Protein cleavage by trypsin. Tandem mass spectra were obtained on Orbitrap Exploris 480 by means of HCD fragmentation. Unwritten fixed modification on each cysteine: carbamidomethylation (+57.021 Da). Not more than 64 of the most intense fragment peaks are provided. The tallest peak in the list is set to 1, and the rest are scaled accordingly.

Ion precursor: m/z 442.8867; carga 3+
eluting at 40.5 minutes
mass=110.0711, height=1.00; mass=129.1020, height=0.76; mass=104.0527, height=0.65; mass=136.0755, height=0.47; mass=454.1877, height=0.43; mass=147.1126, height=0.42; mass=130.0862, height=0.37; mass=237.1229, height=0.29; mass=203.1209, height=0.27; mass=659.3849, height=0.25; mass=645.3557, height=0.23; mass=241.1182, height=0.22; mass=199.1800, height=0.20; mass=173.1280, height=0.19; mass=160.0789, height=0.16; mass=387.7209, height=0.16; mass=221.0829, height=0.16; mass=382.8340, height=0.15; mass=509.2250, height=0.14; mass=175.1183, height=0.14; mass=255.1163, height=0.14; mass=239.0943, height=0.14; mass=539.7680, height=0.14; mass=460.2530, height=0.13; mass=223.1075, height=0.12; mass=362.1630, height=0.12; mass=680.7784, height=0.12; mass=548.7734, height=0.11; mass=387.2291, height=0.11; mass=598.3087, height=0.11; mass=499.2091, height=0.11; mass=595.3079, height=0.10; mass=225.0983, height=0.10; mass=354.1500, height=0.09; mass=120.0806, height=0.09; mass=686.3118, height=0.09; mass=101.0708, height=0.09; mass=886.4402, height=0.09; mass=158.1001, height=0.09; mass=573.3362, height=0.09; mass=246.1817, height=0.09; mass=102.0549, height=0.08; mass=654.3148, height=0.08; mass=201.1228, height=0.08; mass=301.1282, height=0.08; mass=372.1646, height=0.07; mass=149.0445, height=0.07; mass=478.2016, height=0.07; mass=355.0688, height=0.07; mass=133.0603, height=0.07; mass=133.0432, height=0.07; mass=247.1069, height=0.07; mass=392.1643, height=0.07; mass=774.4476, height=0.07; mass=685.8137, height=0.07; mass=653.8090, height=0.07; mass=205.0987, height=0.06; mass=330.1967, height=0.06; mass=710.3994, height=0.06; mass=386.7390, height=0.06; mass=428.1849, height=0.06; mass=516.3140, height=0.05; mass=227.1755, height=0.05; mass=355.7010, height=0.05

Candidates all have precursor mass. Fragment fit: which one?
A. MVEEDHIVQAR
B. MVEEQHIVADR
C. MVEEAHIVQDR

The answer is MVEEQHIVADR, option B. b and y ions matched in the spectrum: 3 for A, 7 for B and 3 for C.

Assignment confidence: 99%
Identified fragments: y1 175.1183; y4 460.2530; y5 573.3362; y6 710.3994; y6++ 355.7010; y9++ 548.7734; y10++ 598.3087; y9-H2O++ 539.7680; a2 203.1209; Imm-Q 101.0708; Imm-E 102.0549; Imm-M 104.0527; Imm-H 110.0711